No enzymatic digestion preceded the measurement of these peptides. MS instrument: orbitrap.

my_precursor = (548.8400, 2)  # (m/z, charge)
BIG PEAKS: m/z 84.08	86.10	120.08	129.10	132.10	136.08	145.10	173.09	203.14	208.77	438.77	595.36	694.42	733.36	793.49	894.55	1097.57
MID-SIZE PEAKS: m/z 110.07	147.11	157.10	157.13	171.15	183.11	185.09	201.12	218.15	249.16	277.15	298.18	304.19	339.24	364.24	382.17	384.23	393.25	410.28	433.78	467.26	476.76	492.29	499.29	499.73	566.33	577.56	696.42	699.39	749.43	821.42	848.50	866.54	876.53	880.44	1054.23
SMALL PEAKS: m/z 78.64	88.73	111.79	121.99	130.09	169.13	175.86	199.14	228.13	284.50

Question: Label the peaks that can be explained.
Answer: y1 +L (132.10) | y2 +A (203.14) | y3 +T (304.19) | b3 +KPI (339.24) | b4 +A (410.28) | b6 +GQ (595.36) | b6++ (298.18) | b7 +V (694.42) | b8 +V (793.49) | b9 +T (894.55) | b4-NH3 (393.25) | b9-H2O (876.53) | b9-H2O++ (438.77) | int(TA-CO) (145.10) | int(VV-CO) (171.15) | int(TA) (173.09) | int(VT-H2O) (183.11) | int(VV) (199.14) | int(VT) (201.12) | int(QV) (228.13) | int(GQVV) (384.23) | int(PIAGQ) (467.26) | int(PIAGQV) (566.33) | imm K-NH3 (84.08) | imm L/I (86.10)

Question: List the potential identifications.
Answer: KPIAGQVVTAL, probability 0.99

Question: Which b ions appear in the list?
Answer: b3, b4, b6, b7, b8 and b9.

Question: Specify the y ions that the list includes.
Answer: y1, y2 and y3.